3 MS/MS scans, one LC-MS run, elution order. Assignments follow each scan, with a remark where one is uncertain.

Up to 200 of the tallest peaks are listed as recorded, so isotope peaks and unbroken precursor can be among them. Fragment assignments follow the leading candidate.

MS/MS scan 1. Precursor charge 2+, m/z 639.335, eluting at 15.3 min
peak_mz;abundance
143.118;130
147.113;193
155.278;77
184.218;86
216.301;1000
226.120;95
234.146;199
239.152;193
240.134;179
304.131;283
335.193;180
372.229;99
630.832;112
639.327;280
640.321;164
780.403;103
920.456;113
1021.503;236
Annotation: 147.113 [y1], 234.146 [y2], 239.152 [b2-H2O], 240.134 [b2-NH3], 335.193 [y3], 920.456 [y8], 1021.503 [y9]
Peptide: QKTEDEVLTSK (prob. 95%)
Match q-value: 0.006

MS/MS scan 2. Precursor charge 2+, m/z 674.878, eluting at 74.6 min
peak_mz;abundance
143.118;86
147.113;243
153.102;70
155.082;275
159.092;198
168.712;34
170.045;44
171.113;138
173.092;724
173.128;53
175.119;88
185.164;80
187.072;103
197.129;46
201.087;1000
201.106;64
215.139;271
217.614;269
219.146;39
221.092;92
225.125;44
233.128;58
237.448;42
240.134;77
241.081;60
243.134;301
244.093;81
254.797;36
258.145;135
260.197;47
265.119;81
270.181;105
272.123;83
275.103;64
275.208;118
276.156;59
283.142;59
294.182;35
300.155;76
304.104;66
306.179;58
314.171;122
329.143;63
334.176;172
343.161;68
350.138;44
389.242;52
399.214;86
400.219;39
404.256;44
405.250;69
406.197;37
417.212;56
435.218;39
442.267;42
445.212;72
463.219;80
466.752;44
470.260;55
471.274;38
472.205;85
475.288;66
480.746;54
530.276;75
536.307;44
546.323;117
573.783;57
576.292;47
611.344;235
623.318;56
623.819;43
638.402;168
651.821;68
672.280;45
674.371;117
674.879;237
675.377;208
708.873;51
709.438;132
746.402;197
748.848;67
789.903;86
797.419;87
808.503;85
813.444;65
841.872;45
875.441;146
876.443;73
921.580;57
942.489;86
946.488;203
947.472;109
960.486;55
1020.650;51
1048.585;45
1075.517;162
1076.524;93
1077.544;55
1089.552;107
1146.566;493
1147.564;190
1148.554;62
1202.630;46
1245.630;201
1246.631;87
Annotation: 147.113 [y1], 173.092 [a2], 201.087 [b2], 260.197 [y2], 389.242 [y6^2+], 536.307 [y4], 674.879 [p^2+], 675.377 [p^2+ isotope], 813.444 [b7], 942.489 [b8], 1089.552 [b9], 1202.630 [b10]
Peptide: AEDKQKLEFLK (prob. 25%); else DRLVTLDEFLK (prob. 20%); else none of these (prob. 55%)
Another sequence also explains some of the peaks.
Looks chimeric with: AELEYGLVAEAEAEAAEKK, 3+, precursor 674.34. Ions: 275.208 [y2], 314.171 [b3], 475.288 [y4], 546.323 [y5], 746.402 [y7], 875.441 [y8], 946.488 [b9], 1075.517 [y10], 1146.566 [b11], 1245.630 [y12]

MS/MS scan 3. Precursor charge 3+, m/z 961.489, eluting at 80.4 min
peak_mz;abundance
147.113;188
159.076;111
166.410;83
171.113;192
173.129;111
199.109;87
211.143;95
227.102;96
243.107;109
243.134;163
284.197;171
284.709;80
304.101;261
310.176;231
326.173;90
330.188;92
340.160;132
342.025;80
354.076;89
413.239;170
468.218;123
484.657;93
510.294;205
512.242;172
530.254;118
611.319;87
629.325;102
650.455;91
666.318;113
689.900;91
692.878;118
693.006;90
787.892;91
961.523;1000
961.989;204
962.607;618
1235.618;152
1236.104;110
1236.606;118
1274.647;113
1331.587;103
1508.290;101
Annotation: 147.113 [y1], 171.113 [b2], 284.197 [b3], 310.176 [y2], 413.239 [b4], 510.294 [b5], 1235.618 [y21^2+]
Peptide: LGIEPSTDHYYQVSDIRDALVTVYK (prob. 90%)
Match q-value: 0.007

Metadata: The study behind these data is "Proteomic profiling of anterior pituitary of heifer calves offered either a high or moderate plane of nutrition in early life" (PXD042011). Derived from Bos taurus. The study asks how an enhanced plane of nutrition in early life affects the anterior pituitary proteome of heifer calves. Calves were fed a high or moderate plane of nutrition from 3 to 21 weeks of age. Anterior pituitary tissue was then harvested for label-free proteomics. Recorded for this sample: material: anterior pituitary; time: 21 weeks of age. Digestion was done with trypsin. Spectra from Q Exactive HF, fragmentation method HCD.